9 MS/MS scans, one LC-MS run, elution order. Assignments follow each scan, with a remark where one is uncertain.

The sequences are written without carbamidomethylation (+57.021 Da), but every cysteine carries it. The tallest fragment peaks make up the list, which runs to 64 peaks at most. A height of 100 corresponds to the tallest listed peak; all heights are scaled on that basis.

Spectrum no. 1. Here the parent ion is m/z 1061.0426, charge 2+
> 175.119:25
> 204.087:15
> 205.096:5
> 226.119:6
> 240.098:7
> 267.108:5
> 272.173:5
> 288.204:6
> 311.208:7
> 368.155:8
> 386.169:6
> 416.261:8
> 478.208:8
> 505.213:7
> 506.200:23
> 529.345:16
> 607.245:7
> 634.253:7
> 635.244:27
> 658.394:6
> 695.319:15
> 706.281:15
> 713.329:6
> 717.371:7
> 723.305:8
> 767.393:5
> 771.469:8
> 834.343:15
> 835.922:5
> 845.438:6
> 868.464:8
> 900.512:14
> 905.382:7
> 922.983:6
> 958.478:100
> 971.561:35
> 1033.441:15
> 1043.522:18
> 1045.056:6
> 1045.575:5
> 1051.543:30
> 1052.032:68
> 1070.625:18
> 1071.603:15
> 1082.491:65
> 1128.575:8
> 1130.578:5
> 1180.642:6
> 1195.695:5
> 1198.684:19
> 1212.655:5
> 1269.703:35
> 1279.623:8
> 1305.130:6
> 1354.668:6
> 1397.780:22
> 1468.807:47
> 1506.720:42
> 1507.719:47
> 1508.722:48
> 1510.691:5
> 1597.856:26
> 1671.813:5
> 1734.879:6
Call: QEQHEAQAQVAELELQLR via the M+1 peak, fairly confident, 90%
Assignments:
* 175.119 = y1
* 288.204 = y2
* 416.261 = y3
* 529.345 = y4
* 658.394 = y5
* 771.469 = y6
* 900.512 = y7
* 971.561 = y8
* 1070.625 = y9
* 1198.684 = y10
* 1269.703 = y11
* 1397.780 = y12
* 1468.807 = y13
* 1597.856 = y14
* 1734.879 = y15
* 386.169 = b3
* 723.305 = b6
* 922.983 = y16-H2O++
* 240.098 = b2-H2O
* 368.155 = b3-H2O
* 505.213 = b4-H2O
* 506.200 = b4-NH3
* 634.253 = b5-H2O
* 635.244 = b5-NH3
* 706.281 = b6-NH3
* 834.343 = b7-NH3
* 905.382 = b8-NH3
* 1033.441 = b9-NH3
* 1051.543 = precursor-H2O++
* 1052.032 = precursor-NH3++
* 267.108 = internal-HE

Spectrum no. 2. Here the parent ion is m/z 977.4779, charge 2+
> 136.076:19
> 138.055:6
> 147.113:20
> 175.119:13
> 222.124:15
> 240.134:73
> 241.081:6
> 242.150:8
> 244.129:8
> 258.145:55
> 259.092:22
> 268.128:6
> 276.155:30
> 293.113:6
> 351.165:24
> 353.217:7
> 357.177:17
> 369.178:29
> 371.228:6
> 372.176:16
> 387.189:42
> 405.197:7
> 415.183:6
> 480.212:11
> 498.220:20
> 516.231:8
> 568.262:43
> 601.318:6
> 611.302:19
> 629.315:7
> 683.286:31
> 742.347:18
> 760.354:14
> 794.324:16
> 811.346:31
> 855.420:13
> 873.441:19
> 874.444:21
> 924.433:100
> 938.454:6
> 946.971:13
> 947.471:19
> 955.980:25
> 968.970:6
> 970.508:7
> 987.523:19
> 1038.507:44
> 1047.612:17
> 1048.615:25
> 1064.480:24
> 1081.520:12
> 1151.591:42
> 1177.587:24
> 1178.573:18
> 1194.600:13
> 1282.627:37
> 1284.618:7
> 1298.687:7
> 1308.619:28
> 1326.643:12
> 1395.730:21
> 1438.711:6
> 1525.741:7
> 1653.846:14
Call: EKEELMLR[+0.9840]LQDYEEK, confident, 99%
Assignments:
* 147.113 = y1
* 276.155 = y2
* 405.197 = y3
* 568.262 = y4
* 683.286 = y5
* 811.346 = y6
* 924.433 = y7
* 1081.520 = y8
* 1194.600 = y9
* 1438.711 = y11
* 258.145 = b2
* 387.189 = b3
* 516.231 = b4
* 629.315 = b5
* 760.354 = b6
* 873.441 = b7
* 794.324 = y6-NH3
* 1064.480 = y8-NH3
* 1177.587 = y9-NH3
* 1308.619 = y10-NH3
* 240.134 = b2-H2O
* 369.178 = b3-H2O
* 498.220 = b4-H2O
* 611.302 = b5-H2O
* 742.347 = b6-H2O
* 855.420 = b7-H2O
* 601.318 = a5
* 968.970 = precursor-NH3++
* 241.081 = internal-EE-H2O
* 242.150 = internal-LQ
* 259.092 = internal-EE
* 293.113 = internal-YE
* 357.177 = internal-LQD
* 372.176 = internal-EEL
* 136.076 = imm Y

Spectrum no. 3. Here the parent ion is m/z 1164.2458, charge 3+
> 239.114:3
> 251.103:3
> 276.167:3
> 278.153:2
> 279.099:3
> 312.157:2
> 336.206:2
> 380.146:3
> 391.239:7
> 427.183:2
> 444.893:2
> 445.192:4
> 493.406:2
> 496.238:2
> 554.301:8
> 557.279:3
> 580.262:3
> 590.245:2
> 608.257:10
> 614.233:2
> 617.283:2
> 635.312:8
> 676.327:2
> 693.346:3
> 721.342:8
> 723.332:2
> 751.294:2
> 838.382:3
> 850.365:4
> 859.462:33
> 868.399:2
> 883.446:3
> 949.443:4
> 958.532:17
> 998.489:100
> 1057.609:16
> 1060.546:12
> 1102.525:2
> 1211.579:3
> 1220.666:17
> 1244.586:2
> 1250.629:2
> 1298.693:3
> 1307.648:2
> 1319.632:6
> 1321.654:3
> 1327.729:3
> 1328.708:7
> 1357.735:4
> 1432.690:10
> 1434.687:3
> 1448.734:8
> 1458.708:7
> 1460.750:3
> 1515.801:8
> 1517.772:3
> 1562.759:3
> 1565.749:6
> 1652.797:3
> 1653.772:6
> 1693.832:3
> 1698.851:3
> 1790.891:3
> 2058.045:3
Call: HTTCNHVVEQLLPTSAWGTHYVVPTLASQSR via the M+1 peak, fairly confident, 90%
Assignments:
* 859.462 = y8
* 958.532 = y9
* 1057.609 = y10
* 1220.666 = y11
* 1357.735 = y12
* 1515.801 = y14
* 2058.045 = y19
* 239.114 = b2
* 614.233 = b5
* 751.294 = b6
* 850.365 = b7
* 949.443 = b8
* 1319.632 = b11
* 1432.690 = b12
* 1307.648 = b23-NH3++
* 336.206 = internal-HVV

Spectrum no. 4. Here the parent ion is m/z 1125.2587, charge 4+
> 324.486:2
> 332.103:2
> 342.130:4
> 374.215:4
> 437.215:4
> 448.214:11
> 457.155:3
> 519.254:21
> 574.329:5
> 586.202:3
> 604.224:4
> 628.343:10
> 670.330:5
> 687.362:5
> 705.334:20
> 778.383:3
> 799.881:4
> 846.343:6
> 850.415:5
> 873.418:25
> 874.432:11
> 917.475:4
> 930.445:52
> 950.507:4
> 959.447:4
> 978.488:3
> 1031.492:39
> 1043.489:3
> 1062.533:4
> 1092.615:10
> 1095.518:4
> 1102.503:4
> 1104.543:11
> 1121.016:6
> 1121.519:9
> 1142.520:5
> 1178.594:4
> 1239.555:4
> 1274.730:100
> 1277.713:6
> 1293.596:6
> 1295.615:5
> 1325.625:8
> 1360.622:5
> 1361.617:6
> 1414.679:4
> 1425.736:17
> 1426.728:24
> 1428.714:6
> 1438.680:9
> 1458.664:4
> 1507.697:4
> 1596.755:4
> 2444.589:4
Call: FPDEDEILEKDEALEDEDNKKDDGISFSNQTGPAWAGSER via the M+1 peak, leaning, 75%; else FPDEDEILEKDEALEDEDN[+0.9840]KKDDGISFSNQTGPAWAGSER, doubtful, 15%
Assignments (best match):
* 448.214 = y4
* 519.254 = y5
* 705.334 = y6
* 873.418 = y8
* 437.215 = y8++
* 930.445 = y9
* 1031.492 = y10
* 1360.622 = y13
* 1507.697 = y14
* 604.224 = b5
* 846.343 = b7
* 959.447 = b8
* 1142.520 = y11-NH3
* 342.130 = internal-PDE
* 457.155 = internal-PDED
* 586.202 = internal-PDEDE
* 1361.617 = y13 iso1

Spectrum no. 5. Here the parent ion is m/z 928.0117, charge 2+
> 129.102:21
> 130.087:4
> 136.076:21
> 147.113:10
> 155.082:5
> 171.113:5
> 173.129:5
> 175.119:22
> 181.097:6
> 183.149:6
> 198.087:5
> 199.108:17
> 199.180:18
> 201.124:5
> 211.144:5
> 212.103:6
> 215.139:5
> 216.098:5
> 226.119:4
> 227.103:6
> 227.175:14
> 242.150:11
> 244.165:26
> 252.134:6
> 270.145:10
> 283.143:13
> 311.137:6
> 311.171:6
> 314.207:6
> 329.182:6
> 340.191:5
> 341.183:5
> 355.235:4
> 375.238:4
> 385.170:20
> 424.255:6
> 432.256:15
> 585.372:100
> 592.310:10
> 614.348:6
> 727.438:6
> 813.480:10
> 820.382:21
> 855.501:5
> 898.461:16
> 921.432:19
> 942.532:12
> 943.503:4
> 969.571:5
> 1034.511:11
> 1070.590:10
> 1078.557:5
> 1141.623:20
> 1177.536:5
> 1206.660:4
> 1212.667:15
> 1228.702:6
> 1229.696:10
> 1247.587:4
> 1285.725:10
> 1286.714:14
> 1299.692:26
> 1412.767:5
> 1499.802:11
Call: ILQSLSAAQELDPLTVR via the M+1 peak, fairly confident, 85%
Assignments:
* 175.119 = y1
* 375.238 = y3
* 585.372 = y5
* 813.480 = y7
* 942.532 = y8
* 1070.590 = y9
* 1141.623 = y10
* 1212.667 = y11
* 1299.692 = y12
* 1412.767 = y13
* 1499.802 = y14
* 227.175 = b2
* 355.235 = b3
* 424.255 = b4-H2O
* 199.180 = a2
* 311.171 = internal-LQS-H2O
* 314.207 = internal-LTV
* 329.182 = internal-LQS

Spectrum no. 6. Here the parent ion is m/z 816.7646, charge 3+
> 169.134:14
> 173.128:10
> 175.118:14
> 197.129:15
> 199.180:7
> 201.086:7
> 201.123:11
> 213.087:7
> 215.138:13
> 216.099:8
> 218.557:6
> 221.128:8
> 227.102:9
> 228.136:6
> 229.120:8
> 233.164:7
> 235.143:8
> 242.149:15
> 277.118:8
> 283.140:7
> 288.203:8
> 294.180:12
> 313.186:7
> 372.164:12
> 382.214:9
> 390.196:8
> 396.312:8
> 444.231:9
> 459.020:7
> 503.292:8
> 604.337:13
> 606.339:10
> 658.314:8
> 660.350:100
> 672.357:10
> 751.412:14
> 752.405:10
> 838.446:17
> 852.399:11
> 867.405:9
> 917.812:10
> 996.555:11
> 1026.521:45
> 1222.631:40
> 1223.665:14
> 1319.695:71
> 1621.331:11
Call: LQAMWGQSLLPPVSTSFTTGGLR via the M+1 peak, fairly confident, 90%
Assignments:
* 175.118 = y1
* 288.203 = y2
* 503.292 = y5
* 604.337 = y6
* 751.412 = y7
* 838.446 = y8
* 1026.521 = y10
* 1222.631 = y12
* 1319.695 = y13
* 660.350 = y13++
* 242.149 = b2
* 313.186 = b3
* 444.231 = b4
* 169.134 = internal-PV-CO
* 173.128 = internal-SL-CO
* 197.129 = internal-PV
* 201.123 = internal-SL
* 216.099 = internal-QS
* 228.136 = internal-GGL
* 294.180 = internal-PPV
* 372.164 = internal-WGQ

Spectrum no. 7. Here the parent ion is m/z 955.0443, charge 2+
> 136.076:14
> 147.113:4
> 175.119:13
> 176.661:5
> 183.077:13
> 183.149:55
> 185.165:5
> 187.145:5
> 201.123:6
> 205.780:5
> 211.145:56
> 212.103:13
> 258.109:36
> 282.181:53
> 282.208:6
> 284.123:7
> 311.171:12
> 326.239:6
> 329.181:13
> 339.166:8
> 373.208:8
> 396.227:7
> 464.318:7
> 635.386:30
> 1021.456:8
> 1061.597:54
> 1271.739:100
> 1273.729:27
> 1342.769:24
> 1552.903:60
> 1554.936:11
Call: EAGVPLAPLPLTDSFLLR, fairly confident, 90%
Assignments:
* 175.119 = y1
* 635.386 = y5
* 1061.597 = y9
* 1271.739 = y11
* 1342.769 = y12
* 1552.903 = y14
* 258.109 = b3
* 183.077 = b2-H2O
* 339.166 = b4-H2O
* 183.149 = internal-PL-CO
* 211.145 = internal-PL
* 282.181 = internal-PLA

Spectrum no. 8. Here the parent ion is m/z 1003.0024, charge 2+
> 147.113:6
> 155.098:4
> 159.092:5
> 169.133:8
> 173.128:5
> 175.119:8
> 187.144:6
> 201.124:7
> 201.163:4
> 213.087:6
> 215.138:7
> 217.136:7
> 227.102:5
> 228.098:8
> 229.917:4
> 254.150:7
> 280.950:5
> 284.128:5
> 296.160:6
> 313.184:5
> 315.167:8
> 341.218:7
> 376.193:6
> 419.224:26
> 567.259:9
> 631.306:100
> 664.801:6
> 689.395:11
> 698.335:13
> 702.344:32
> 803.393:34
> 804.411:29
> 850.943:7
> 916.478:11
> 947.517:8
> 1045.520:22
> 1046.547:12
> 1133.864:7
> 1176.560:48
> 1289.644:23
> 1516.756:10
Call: GTSLENLIMEITAPDSQGK via the M+1 peak, fairly confident, 90%
Assignments:
* 147.113 = y1
* 419.224 = y4
* 631.306 = y6
* 702.344 = y7
* 803.393 = y8
* 916.478 = y9
* 1045.520 = y10
* 1176.560 = y11
* 1289.644 = y12
* 315.167 = y3-NH3
* 228.098 = b3-H2O
* 698.335 = b7-NH3
* 173.128 = internal-SL-CO
* 187.144 = internal-IT-CO
* 201.124 = internal-SL
* 213.087 = internal-PD
* 215.138 = internal-IT
* 341.218 = internal-NLI

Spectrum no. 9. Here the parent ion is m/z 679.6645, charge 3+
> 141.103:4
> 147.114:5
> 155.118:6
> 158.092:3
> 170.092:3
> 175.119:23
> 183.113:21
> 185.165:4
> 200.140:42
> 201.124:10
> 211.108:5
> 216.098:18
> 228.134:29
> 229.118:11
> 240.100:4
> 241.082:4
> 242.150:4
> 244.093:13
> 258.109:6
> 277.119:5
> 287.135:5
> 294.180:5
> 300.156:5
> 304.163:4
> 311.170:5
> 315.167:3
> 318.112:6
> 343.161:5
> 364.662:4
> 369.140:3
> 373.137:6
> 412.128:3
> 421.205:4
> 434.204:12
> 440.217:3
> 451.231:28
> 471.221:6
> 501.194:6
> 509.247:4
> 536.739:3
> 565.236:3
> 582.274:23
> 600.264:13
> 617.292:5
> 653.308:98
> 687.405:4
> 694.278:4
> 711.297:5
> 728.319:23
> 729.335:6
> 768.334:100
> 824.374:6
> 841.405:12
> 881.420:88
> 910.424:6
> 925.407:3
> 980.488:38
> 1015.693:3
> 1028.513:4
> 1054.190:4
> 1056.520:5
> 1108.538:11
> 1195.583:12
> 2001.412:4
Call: NLDQEQLSQVLDAMFER via the M+1 peak, fairly confident, 90%
Assignments:
* 175.119 = y1
* 304.163 = y2
* 451.231 = y3
* 582.274 = y4
* 653.308 = y5
* 768.334 = y6
* 881.420 = y7
* 980.488 = y8
* 1108.538 = y9
* 1195.583 = y10
* 228.134 = b2
* 343.161 = b3
* 471.221 = b4
* 600.264 = b5
* 728.319 = b6
* 841.405 = b7
* 158.092 = y1-NH3
* 287.135 = y2-NH3
* 434.204 = y3-NH3
* 211.108 = b2-NH3
* 711.297 = b6-NH3
* 824.374 = b7-NH3
* 910.424 = b8-H2O
* 200.140 = a2
* 315.167 = a3
* 183.113 = internal-LS-H2O
* 201.124 = internal-LS
* 216.098 = internal-SQ
* 229.118 = internal-LD
* 240.100 = internal-QE-H2O
* 242.150 = internal-QL
* 244.093 = internal-DQ
* 258.109 = internal-QE
* 277.119 = internal-FE
* 300.156 = internal-LDA
* 318.112 = internal-DAM
* 373.137 = internal-DQE
* 501.194 = internal-DQEQ

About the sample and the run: Biological source: Homo sapiens. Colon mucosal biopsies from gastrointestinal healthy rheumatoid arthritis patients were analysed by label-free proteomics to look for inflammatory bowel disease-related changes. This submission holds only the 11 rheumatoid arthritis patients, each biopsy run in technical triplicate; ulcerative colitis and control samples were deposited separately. Conditions of this sample: material: colon mucosa biopsy; clinical group: rheumatoid arthritis, gastrointestinal healthy; method: label-free LC-MS/MS, Q Exactive Plus, positive DDA. The protease here was trypsin. Method used for fragmentation: HCD.